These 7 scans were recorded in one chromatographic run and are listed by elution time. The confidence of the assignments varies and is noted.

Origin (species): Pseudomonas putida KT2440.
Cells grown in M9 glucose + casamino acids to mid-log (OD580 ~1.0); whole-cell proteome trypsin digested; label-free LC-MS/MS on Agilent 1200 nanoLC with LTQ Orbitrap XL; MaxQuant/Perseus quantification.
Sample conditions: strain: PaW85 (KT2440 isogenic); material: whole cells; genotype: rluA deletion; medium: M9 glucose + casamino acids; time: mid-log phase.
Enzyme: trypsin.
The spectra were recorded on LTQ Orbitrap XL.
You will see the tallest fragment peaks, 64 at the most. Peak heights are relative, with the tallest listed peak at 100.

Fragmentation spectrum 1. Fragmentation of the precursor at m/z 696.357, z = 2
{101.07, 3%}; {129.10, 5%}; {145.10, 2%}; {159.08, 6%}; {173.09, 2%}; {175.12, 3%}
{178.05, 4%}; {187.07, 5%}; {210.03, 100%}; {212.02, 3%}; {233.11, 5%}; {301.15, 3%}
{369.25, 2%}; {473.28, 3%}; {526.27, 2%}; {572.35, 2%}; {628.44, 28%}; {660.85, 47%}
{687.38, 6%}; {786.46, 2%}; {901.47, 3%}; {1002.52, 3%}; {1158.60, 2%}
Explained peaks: 233.11 -> y2, 173.09 -> b2, 301.15 -> b3, 1158.60 -> b11, 145.10 -> a2, 101.07 -> immonium Q
Rank 1: TAQLDKIETSAVD selected as M+1
Estimated confidence: uncertain

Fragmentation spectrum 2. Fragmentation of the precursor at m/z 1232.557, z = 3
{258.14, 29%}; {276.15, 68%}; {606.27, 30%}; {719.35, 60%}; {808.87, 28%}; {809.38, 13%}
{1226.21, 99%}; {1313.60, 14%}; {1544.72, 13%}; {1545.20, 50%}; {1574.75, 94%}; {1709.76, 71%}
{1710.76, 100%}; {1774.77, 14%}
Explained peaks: 276.15 -> y2, 606.27 -> y5, 808.87 -> y13^2, 719.35 -> b7, 1544.72 -> b27^2, 1709.76 -> b30^2, 258.14 -> y2-H2O, 1226.21 -> precursor-NH3^3
Rank 1: RAAYAADITYGTNNEFGFDYLRDNMAFSQDEK selected as M+2
Estimated confidence: uncertain

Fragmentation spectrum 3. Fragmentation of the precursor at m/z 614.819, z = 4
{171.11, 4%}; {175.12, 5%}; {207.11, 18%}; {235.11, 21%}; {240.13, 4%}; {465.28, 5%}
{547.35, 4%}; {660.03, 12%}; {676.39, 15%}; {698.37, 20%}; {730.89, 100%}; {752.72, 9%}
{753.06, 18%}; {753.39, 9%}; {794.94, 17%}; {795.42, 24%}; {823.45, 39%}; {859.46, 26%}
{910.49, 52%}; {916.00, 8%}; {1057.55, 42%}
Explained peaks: 175.12 -> y1, 465.28 -> y8^2, 730.89 -> y13^2, 794.94 -> y14^2, 859.46 -> y15^2, 916.00 -> y16^2, 660.03 -> y17^3, 698.37 -> y18^3, 752.72 -> y19^3, 207.11 -> internal AY-CO, 235.11 -> internal AY, 753.06 -> y19^3 M+1
Rank 1: AGAYDFLEKPFATDALLDSVRR selected as M+1
Estimated confidence: favoured
Other contenders: AGAYDFLEKPFASEALLDSVRR selected as M+1 [outside chance]

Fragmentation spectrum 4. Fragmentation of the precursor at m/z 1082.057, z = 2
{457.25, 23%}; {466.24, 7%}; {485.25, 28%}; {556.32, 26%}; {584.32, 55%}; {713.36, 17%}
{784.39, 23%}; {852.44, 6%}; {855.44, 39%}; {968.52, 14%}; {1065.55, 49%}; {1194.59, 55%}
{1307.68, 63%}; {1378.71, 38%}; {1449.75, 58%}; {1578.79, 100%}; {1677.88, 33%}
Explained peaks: 466.24 -> y3, 852.44 -> y6, 1065.55 -> y9, 1194.59 -> y10, 1307.68 -> y11, 1378.71 -> y12, 1449.75 -> y13, 1578.79 -> y14, 1677.88 -> y15, 485.25 -> b4, 584.32 -> b5, 713.36 -> b6, 784.39 -> b7, 855.44 -> b8, 968.52 -> b9, 457.25 -> a4, 556.32 -> a5
Rank 1: FLSHVEAALEGGVC[+57.0215]LLQYR selected as M+1
Estimated confidence: secure
Elemental formula: C97H152N26O28S
Calculated mass: 2161.0990 Da
Protein's organism: Pseudomonas putida

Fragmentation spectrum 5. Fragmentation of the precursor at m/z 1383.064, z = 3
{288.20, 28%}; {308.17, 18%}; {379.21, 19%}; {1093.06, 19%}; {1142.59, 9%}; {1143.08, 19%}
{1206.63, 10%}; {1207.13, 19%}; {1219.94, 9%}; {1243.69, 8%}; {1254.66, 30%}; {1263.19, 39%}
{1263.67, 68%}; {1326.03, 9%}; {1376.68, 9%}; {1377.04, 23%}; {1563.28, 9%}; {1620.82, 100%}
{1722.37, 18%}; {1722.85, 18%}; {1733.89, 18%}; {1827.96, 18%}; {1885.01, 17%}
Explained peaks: 1620.82 -> y15, 1733.89 -> y16, 308.17 -> b3, 379.21 -> b4, 1093.06 -> b22^2, 1142.59 -> b23^2, 1206.63 -> b24^2, 1263.19 -> b25^2, 1254.66 -> b25-NH3^2, 1143.08 -> b23^2 M+1, 1207.13 -> b24^2 M+1
Rank 1: VAHAGGPLGAYSEVHTLPEANLVKLPDTISFEQAAAVMLK selected as M+2
Estimated confidence: uncertain
Other contenders: VAHAGGPLGAYSEVHTLPEAN[+0.9840]LVKLPDTISFEQAAAVMLK selected as M+1 [outside chance]

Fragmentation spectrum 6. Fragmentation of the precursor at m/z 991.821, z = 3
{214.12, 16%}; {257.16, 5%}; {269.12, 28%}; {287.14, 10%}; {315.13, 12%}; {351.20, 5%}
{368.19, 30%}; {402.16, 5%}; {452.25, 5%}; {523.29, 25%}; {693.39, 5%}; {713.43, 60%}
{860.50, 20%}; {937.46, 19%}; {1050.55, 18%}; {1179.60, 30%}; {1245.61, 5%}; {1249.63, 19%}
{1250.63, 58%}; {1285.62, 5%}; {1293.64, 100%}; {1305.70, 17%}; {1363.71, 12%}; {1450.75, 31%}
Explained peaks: 713.43 -> y6, 860.50 -> y7, 1305.70 -> y11, 1293.64 -> y22^2, 214.12 -> b3, 1285.62 -> b24^2, 368.19 -> b5-H2O, 287.14 -> internal GGAT
Rank 1: VGGATPFDDDEFSSLKNSMLFPTILNR selected as M+2
Estimated confidence: uncertain
Other contenders: VGGATPFDDDEFSSLKNAM[+15.9949]LFPTILNR selected as M+2 [outside chance]

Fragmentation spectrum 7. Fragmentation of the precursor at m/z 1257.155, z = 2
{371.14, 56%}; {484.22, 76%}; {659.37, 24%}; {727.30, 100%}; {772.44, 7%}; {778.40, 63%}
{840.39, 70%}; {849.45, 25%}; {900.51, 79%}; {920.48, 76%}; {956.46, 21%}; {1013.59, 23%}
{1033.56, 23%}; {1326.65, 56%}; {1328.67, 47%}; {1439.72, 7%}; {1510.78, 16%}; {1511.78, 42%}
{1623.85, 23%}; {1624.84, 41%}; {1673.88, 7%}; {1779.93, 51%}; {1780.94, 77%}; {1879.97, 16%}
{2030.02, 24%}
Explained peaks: 778.40 -> y8, 849.45 -> y9, 920.48 -> y10, 1033.56 -> y11, 1673.88 -> y17, 371.14 -> b4, 484.22 -> b5, 727.30 -> b8, 840.39 -> b9
Rank 1: C[+39.9949]GVAIGDAILDLEAVLAAGLFDGAAK
Estimated confidence: outside chance